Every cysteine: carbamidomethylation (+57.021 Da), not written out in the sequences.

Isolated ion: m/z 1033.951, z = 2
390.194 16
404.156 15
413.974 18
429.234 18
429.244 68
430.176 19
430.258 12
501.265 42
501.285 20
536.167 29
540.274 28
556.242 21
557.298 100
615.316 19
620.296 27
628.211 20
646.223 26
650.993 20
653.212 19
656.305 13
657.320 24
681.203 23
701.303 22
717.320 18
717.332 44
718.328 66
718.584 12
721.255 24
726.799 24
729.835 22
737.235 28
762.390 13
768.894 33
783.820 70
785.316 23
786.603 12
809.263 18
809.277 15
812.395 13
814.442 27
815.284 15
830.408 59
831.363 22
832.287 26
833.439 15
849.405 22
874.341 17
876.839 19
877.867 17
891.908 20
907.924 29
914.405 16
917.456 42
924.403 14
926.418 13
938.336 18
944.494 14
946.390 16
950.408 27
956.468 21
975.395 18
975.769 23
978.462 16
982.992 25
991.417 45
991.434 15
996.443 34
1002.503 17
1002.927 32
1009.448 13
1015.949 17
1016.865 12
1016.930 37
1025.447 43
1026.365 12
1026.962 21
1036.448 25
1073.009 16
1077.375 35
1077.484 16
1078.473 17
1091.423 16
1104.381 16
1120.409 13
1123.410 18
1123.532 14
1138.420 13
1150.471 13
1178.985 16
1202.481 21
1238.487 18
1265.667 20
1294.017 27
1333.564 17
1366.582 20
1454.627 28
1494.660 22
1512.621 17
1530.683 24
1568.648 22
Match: [-17.0265]-QYLINSQCCSLCQPGQK
Confidence in the match: 99%
Competing matches: none in contention
Mods: cyclisation to pyroglutamate on the N-terminus; Calculated mass: 2065.9020 Da; Matched intensity: 27%; Bonds covered: 9 of 16; Observed mass: 2065.887 Da; Order not shown by the fragments: Y2-I4, S6-Q7, S10-L11, P14-K17
Assignments: 429.244: y4; 501.265: b4; 540.274: y5-NH3; 557.298: y5; 615.316: b5; 717.332: y6; 726.799: y12++; 783.820: y13++; 812.395: b7-H2O; 830.408: b7; 831.363: y14-H2O++; 917.456: y8; 978.462: y16++; 1025.447: prec-NH3++; 1077.484: y9; 1150.471: b9; 1333.564: b11-NH3

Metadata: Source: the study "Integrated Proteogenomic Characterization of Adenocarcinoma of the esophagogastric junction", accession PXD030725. The sample was obtained from Homo sapiens. The protease here was trypsin. Source instrument: autoflex.